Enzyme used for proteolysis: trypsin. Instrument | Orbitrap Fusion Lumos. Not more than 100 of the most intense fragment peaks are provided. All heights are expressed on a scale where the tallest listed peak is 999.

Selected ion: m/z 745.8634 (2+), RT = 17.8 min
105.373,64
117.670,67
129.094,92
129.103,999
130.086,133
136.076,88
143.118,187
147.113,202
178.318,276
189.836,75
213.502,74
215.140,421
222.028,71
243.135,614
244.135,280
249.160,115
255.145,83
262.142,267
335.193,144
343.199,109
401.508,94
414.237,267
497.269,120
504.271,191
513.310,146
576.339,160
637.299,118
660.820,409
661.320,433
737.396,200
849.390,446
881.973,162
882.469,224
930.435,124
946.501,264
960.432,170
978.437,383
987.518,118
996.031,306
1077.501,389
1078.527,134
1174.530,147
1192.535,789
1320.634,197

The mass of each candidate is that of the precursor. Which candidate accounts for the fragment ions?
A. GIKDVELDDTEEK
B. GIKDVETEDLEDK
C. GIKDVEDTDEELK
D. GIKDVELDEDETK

Selected: B, GIKDVETEDLEDK. The b and y ion matches total 9 for A, 11 for B, 9 for C and 9 for D.

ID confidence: 99%
Fragment ions: 129.10 [y1-H2O+], 130.09 [y1-NH3+], 143.12 [a2+], 147.11 [y1+], 215.14 [internal-LE-CO], 243.14 [internal-LE], 244.14 [y2-H2O+], 262.14 [y2+], 343.20 [internal-KDV], 414.24 [b4+], 504.27 [y4+], 513.31 [b5+], 660.82 [y11++], 661.32 [y11++ isotope], 849.39 [y7+], 960.43 [y8-H2O+], 978.44 [y8+], 1077.50 [y9+], 1174.53 [y10-H2O+], 1192.54 [y10+], 1320.63 [y11+]